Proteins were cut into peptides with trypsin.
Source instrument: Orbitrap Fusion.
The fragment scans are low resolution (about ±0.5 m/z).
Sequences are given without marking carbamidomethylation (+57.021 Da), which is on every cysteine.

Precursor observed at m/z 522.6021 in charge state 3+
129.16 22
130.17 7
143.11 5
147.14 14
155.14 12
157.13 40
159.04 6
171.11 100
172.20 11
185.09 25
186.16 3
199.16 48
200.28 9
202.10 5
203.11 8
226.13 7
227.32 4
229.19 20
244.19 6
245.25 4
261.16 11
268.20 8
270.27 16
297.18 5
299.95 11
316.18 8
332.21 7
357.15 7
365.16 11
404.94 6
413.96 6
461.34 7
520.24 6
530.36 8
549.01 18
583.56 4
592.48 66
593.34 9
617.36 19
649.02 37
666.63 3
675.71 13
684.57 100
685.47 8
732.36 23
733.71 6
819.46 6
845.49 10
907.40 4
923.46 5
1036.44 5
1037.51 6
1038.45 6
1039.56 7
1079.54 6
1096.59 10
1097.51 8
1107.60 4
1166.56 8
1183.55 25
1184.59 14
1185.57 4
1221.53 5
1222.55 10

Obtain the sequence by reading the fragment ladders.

The precursor m/z of 522.6021 at charge 3+ translates to a neutral mass of 1564.784 Da.

y ladder as read from the C-terminus, with water plus a proton (19.018) as the base:
y1 147.14: +128.12 = K/Q
y2 261.16: +114.02 = N
y3 332.21: +71.05 = A
y4 461.34: +129.13 = E
y6 732.36: +271.02 = a gap (could be D + R, in either order)
y7 819.46: +87.10 = S
y9 1039.56: +220.10 = a gap (could be G + Y, in either order)
y10 1096.59: +57.03 = G
y11 1183.55: +86.96 = S
Delta mass, final y ion to intact peptide (MH+): 382.24 = an unassigned stretch

b series, read from the N-terminus, beginning at a proton (1.007):
b2 199.16: +198.15 = a gap (could be P + T, or V + V, in either order)
b3 270.27: +71.11 = A

Given the precursor mass, the b ion at 270.27 and the y ion at 1183.55 break bonds that are 112.98 apart: L/I

That gives [198.15]ALSG[220.10]S[271.02]EAN(K/Q); these steps do not settle the rest. Any L could be I.

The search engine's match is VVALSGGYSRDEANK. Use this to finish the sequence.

Gap 198.15 -> VV (198.137)
Gap 220.10 -> GY (220.085)
Gap 271.02 -> RD (271.128)
Calculated mass 1564.785 Da; observed 1564.784 Da.

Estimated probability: 99%
Peaks accounted for: y1 at 147.14, y2 at 261.16, y3 at 332.21, y4 at 461.34, y6 at 732.36, y7 at 819.46, y9 at 1039.56, y9²⁺ at 520.24, y10 at 1096.59, y10²⁺ at 549.01, y11 at 1183.55, y11²⁺ at 592.48, y12²⁺ at 649.02, y13²⁺ at 684.57, b2 at 199.16, b3 at 270.27, y1-H2O at 129.16, y2-NH3 at 244.19, y11-NH3 at 1166.56, a2 at 171.11, b8-H2O²⁺ or b4-H2O at 365.16, y10+i at 1097.51, y11+i at 1184.59